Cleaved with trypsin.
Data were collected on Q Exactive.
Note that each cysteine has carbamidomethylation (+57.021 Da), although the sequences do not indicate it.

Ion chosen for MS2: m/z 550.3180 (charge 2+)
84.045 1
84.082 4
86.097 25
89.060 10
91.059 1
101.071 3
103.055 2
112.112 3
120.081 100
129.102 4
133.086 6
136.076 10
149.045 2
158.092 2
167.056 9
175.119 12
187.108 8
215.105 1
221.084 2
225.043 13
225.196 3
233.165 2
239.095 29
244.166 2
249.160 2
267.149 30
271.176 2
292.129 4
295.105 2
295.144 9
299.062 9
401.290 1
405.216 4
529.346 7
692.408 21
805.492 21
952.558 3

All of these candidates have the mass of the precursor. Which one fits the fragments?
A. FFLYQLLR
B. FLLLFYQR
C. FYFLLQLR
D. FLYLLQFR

Result: A, FFLYQLLR.

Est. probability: 99%
Matched peaks:
84.045	Imm-Q-NH3
86.097	Imm-L/I
101.071	Imm-Q
120.081	Imm-F
136.076	Imm-Y
158.092	y1-NH3+
175.119	y1+
267.149	a2+
271.176	y2-NH3+
292.129	internal YQ
295.144	b2+
401.290	y3+
405.216	internal LYQ
529.346	y4+
692.408	y5+
805.492	y6+
952.558	y7+